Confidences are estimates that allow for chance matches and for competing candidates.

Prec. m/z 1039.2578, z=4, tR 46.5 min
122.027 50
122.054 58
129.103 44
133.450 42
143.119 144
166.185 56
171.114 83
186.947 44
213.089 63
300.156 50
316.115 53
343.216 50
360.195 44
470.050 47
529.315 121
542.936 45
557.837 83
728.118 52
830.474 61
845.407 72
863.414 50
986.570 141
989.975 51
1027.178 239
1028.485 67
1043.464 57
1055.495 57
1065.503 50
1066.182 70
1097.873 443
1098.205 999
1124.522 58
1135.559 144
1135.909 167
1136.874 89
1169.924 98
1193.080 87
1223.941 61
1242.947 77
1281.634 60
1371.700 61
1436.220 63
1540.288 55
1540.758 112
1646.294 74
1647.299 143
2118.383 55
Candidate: GIEEGYTLPDPIEENIFKMTDEEMEEKGVTSLPGSLR
Estimated confidence: highly likely, 90%
Competing matches: none in contention
Elemental formula: C180H285N43O65S2; Error: +6.3 ppm; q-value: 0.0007; Measured neutral mass: 4153.002 Da; Order taken from the database: G1-I2, E4-T7, P11-E26, G28-V29, T30-L32, P33-R37
Peak annotations: 143.119 = a2, 171.114 = b2, 300.156 = b3, 316.115 = int EEG, 529.315 = y5, 557.837 = y11++, 830.474 = y8, 845.407 = b8-H2O, 863.414 = b8, 986.570 = y10, 1027.178 = y27+++, 1065.503 = y28+++, 1097.873 = y29+++, 1098.205 = y29+++ iso1, 1135.559 = y30+++, 1646.294 = y29++

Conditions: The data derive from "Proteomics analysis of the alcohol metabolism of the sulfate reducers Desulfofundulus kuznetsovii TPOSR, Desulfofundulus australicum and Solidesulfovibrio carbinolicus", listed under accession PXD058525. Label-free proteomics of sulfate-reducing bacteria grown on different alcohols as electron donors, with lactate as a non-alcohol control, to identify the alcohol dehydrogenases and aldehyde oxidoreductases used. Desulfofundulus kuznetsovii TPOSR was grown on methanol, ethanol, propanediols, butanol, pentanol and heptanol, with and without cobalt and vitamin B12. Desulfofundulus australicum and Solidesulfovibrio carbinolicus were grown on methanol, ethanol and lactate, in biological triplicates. Sample details: material: cells; genotype: wild type; treatment: electron donor: methanol; dose: 20 mM; medium: sulfate basal medium with cobalt and vitamin B12; time: mid-exponential phase. Digestion protease: trypsin. Instrument and fragmentation method: Orbitrap Exploris 480, HCD.